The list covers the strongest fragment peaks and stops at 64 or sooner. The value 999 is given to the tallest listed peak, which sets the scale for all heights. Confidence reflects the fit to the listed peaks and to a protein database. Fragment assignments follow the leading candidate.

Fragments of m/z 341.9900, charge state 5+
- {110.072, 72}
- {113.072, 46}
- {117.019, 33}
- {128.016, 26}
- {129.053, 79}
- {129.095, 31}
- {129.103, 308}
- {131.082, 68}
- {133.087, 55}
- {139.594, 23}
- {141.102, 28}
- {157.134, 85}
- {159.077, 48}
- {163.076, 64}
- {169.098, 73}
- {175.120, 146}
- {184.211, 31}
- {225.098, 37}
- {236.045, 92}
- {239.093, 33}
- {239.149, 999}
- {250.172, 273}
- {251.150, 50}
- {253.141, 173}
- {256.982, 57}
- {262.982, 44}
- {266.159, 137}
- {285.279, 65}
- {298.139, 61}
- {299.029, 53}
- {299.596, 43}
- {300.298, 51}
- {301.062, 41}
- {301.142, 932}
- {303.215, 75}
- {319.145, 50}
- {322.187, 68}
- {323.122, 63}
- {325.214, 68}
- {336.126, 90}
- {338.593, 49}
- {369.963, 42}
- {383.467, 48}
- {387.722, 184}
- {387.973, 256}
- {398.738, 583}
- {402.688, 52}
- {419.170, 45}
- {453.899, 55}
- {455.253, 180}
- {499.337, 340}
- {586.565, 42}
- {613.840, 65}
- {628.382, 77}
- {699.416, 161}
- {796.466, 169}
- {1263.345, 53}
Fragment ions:
175.12  y1+ +R
303.22  y2+ +K
499.34  y4+ +PV
250.17  y4++
628.38  y5+ +E
699.42  y6+ +A
796.47  y7+ +P
398.74  y7++
266.16  y7+++
613.84  y11++
455.25  y12+++ +H
159.08  b2+ +GT
131.08  a2+
338.59  prec-NH3^5
298.14  internal PAE
322.19  internal ALH
110.07  immonium H
Match: GTALHSSQKPAEPVKR [0.90]
Formula: C73H124N24O23
Source protein: Serine/threonine-protein kinase 25 (STK25, O00506)
Residues: 336-351

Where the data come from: Organism of origin: Homo sapiens. The peptides come from proteins digested with trypsin. Spectra were acquired by HCD fragmentation.